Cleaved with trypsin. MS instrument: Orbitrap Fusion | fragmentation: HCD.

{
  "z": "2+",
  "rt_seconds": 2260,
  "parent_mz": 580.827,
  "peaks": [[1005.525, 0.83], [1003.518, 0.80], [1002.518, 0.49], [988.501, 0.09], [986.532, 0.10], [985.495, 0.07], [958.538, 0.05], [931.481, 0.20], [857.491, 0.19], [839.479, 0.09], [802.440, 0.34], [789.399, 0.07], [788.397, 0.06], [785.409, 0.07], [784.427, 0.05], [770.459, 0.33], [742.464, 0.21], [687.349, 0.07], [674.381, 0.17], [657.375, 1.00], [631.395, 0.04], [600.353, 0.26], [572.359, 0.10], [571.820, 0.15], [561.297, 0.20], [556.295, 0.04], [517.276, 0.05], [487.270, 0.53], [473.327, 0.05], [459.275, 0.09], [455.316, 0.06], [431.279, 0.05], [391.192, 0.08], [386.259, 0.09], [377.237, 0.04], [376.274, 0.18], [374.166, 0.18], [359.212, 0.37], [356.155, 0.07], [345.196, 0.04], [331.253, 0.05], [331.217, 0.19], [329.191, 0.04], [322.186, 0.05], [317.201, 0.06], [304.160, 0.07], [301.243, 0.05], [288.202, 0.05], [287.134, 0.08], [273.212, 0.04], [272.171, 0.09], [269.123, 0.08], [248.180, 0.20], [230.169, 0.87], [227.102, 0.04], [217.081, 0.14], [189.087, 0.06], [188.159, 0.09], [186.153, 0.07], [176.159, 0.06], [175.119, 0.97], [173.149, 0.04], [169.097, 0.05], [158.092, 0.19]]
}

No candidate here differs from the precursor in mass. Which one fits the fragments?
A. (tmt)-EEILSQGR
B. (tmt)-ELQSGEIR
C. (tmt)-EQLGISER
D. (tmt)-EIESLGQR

Choose C, (tmt)-EQLGISER.

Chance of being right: 0.99
Interpreted peaks: 175.119 [y1 +R], 304.160 [y2 +E], 391.192 [y3 +S], 561.297 [y5 +GI], 674.381 [y6 +L], 802.440 [y7 +Q], 359.212 [b1 +(tmt)-E], 487.270 [b2 +Q], 600.353 [b3 +L], 657.375 [b4 +G], 770.459 [b5 +I], 857.491 [b6 +S], 986.532 [b7 +E], 158.092 [y1-NH3], 287.134 [y2-NH3], 374.166 [y3-NH3], 784.427 [y7-H2O], 785.409 [y7-NH3], 839.479 [b6-H2O], 331.217 [a1], 459.275 [a2], 572.359 [a3], 742.464 [a5], 958.538 [a7], 571.820 [precursor-H2O 2+], 189.087 [internal SE-CO], 217.081 [internal SE], 230.169 [whole tag]